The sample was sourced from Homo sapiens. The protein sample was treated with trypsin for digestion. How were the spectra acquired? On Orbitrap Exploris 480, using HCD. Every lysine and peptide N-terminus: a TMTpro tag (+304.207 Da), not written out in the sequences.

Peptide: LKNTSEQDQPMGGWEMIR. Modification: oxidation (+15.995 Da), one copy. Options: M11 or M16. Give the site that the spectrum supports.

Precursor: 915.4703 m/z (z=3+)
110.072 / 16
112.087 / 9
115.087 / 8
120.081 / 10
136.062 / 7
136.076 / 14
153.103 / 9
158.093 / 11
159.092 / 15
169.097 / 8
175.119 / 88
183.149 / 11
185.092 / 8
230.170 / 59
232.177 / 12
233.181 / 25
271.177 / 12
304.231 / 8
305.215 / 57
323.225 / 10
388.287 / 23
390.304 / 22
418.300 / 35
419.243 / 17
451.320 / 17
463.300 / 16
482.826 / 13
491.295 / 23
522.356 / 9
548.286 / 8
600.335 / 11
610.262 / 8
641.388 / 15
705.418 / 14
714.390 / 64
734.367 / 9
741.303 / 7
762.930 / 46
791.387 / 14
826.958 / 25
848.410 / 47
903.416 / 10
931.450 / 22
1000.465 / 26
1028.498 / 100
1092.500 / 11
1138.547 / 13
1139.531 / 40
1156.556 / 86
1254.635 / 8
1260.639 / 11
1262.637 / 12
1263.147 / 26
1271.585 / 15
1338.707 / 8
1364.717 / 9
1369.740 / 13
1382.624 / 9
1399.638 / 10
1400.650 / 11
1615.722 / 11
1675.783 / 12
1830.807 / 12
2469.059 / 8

The site is M11, that is, LKNTSEQDQPM(+15.99)GGWEMIR. The fragment evidence, y3 at 419.243, y6 at 791.387 and y7 at 848.410, agrees with M11 but not with M16.

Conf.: almost certain
Marked peaks:
175.12 y1
419.24 y3
548.29 y4
734.37 y5
791.39 y6
848.41 y7
1092.50 y9
418.30 b1
482.83 b3^2
641.39 b6^2
705.42 b7^2
762.93 b8^2
826.96 b9^2
158.09 y1-NH3
271.18 y2-NH3
931.45 y8-CH4SO
1028.50 y9-CH4SO
1156.56 y10-CH4SO
1271.59 y11-CH4SO
1399.64 y12-CH4SO
1615.72 y14-CH4SO
1830.81 y16-CH4SO
390.30 a1
112.09 imm. R-NH3
159.09 imm. W
305.22 intact tag
1400.65 y12-CH4SO+i